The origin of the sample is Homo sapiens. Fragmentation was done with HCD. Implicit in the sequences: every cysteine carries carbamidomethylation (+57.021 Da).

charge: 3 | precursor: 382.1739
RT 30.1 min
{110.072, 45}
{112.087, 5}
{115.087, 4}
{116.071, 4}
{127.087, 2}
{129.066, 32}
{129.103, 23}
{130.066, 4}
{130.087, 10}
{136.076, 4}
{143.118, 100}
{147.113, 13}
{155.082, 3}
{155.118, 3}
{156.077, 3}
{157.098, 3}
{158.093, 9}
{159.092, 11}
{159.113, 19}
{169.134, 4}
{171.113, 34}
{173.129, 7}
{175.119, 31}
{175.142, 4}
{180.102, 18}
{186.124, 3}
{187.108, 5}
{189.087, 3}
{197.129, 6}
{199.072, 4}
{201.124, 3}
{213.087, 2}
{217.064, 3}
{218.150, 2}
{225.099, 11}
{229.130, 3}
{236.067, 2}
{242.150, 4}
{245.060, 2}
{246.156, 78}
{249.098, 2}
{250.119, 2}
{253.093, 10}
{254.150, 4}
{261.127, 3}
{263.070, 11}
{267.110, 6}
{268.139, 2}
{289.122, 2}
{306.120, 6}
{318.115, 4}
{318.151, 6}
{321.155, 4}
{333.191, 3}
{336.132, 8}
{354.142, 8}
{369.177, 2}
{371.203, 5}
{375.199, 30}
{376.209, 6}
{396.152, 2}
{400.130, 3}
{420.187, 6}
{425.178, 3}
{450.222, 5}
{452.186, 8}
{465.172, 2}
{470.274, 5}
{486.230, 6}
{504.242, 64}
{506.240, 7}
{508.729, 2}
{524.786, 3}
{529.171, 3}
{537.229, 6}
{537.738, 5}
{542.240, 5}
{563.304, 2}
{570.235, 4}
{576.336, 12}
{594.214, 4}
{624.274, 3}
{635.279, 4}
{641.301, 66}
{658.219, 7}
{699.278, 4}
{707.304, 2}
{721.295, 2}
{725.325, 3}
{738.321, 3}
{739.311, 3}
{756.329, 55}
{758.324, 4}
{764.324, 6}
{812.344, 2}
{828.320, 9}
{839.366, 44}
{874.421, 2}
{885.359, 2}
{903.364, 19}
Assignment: AGIM(ox)DHEEAR
Probability correct: 99%
Molecular formula: C45H73N15O18S
Precursor error: +1.7 ppm
Explained intensity: 68%
Cleavages seen: 8 of 9
Measured neutral mass: 1143.500 Da
Order not fixed by the main ion series: A1-G2
Explained peaks: {"110.072": "imm H", "112.087": "imm R-NH3", "129.066": "b2", "143.118": "int(GI-CO)", "158.093": "y1-NH3", "171.113": "int(GI)", "175.119": "y1", "225.099": "int(DH-CO)", "229.130": "y2-NH3", "242.150": "b3", "246.156": "y2", "249.098": "int(HE-H2O)", "253.093": "int(DH)", "261.127": "int(IM(ox))", "263.070": "int(M(ox)D)", "267.110": "int(HE)", "318.151": "int(GIM(ox))", "321.155": "y5++", "375.199": "y3", "396.152": "int(HEE)", "400.130": "int(M(ox)DH)", "420.187": "y7-CH4SO++", "452.186": "y7++", "486.230": "y4-H2O", "504.242": "y4", "508.729": "y8++", "529.171": "int(M(ox)DHE)", "624.274": "y5-NH3", "641.301": "y5", "738.321": "y6-H2O", "756.329": "y6", "839.366": "y7-CH4SO", "885.359": "y7-H2O", "903.364": "y7"}